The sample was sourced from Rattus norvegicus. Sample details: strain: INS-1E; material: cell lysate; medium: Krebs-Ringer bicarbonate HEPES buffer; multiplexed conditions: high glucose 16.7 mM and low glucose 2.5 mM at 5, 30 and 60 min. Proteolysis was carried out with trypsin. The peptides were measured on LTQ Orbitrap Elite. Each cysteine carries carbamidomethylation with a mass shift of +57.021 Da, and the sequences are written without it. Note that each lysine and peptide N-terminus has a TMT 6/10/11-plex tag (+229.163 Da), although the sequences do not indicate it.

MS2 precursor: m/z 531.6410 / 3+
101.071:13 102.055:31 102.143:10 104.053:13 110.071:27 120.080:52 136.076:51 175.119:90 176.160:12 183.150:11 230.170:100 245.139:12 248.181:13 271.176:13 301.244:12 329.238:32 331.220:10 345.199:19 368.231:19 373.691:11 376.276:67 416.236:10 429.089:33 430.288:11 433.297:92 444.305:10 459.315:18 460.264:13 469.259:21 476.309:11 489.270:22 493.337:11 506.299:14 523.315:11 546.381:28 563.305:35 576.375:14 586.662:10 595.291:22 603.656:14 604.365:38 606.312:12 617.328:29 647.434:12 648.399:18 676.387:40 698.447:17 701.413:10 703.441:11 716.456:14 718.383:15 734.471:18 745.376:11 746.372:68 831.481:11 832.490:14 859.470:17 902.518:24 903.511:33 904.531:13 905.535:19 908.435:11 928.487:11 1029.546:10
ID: VCQELSTLGK
Confidence: almost certain, 99%
Runners-up: none
Modified residues: only the fixed ones
Calculated mass: 1591.9009 Da
Precursor mass error: +0.2 ppm
Intensity explained: 35%
Backbone bonds with an ion: 8 of 9
Residues the ladder does not order: L5-S6
Peaks accounted for:
376.276	y1 +K
433.297	y2 +G
546.381	y3 +L
647.434	y4 +T
329.238	b1 +V
489.270	b2 +C
617.328	b3 +Q
746.372	b4 +E
716.456	y5-H2O
301.244	a1
101.071	Q immonium
102.055	E immonium
230.170	whole tag